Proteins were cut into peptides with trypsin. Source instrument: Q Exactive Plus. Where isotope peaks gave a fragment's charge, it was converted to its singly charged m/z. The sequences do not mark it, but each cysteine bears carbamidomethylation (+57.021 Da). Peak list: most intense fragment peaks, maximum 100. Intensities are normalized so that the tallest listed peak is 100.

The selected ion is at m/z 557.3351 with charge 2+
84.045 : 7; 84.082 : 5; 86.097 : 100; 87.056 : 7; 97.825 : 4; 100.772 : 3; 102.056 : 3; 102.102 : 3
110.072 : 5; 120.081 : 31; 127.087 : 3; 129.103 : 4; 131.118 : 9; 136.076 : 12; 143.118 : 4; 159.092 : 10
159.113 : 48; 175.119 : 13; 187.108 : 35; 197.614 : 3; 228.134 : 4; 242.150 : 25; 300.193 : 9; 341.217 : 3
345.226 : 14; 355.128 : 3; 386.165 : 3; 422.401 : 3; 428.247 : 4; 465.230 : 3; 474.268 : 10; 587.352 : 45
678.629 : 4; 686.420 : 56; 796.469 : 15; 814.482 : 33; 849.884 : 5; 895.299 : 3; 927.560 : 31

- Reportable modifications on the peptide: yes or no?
  Modifications to report: none.

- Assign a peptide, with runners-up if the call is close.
  SVLQVLEGIR, 99%

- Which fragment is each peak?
  175.119	y1 +R
345.226	y3 +GI
474.268	y4 +E
587.352	y5 +L
686.420	y6 +V
814.482	y7 +Q
927.560	y8 +L
187.108	b2 +SV
300.193	b3 +L
428.247	b4 +Q
796.469	y7-18
159.113	a2
228.134	internal QV
242.150	internal LQ
341.217	internal VLQ
84.045	imm. E-18
86.097	imm. L/I
102.056	imm. E

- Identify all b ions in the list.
  b2, b3 and b4.

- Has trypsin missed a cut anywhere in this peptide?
  No site was missed.

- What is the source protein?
  oligopeptidase A (ALP65_04096, A0A3M5D280), residues 585 to 594 (not unique: other genes encoding it, 3).